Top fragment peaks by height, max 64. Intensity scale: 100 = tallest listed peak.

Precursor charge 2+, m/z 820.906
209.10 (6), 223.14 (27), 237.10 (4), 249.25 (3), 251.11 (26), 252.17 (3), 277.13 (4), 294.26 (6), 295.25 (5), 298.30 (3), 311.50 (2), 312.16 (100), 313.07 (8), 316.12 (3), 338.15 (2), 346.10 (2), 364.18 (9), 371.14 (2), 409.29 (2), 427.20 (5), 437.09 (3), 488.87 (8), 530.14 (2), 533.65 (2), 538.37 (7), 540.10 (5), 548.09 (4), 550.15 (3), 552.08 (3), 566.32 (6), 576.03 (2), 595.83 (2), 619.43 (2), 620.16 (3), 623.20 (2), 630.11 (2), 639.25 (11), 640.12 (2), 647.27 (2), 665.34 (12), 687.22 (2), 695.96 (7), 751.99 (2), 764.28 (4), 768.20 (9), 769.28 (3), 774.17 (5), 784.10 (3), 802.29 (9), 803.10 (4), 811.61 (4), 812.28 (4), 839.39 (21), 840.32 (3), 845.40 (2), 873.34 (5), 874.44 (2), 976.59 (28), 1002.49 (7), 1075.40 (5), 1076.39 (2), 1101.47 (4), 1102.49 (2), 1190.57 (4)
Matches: {"SYLSDVHAEVIDHR": "high"}
Mods: none; Molecular formula: C71H109N21O24; Calculated mass: 1639.7954 Da; Share of listed intensity explained: 76%; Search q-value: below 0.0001; Species: Bacillus subtilis
Assignments:
mz,ion
312.16,y2
976.59,y8
223.14,a2
251.11,b2
839.39,y7
665.34,b6
639.25,y5
364.18,b3
802.29,b7
768.20,y6
488.87,y8++
695.96,y12++
1002.49,b9
294.26,y2-H2O
566.32,b5
540.10,y4
873.34,b8
1075.40,y9
427.20,y3
548.09,b5-H2O
803.10,b7 iso1
1101.47,b10
1190.57,y10
840.32,y7 iso1
769.28,y6 iso1
647.27,b6-H2O
640.12,y5 iso1
1102.49,b10 iso1
1076.39,y9 iso1
874.44,b8 iso1

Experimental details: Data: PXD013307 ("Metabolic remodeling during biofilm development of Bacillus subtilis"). The sample is from Bacillus subtilis subsp. subtilis NCIB 3610 = ATCC 6051 = DSM 10. Experimental condition: strain: NCIB 3610; material: pellicle biofilm cells; time: 28 h. Cleavage enzyme: trypsin. Method used for fragmentation: HCD. Low-resolution MS/MS; allow 0.5 m/z on fragment masses.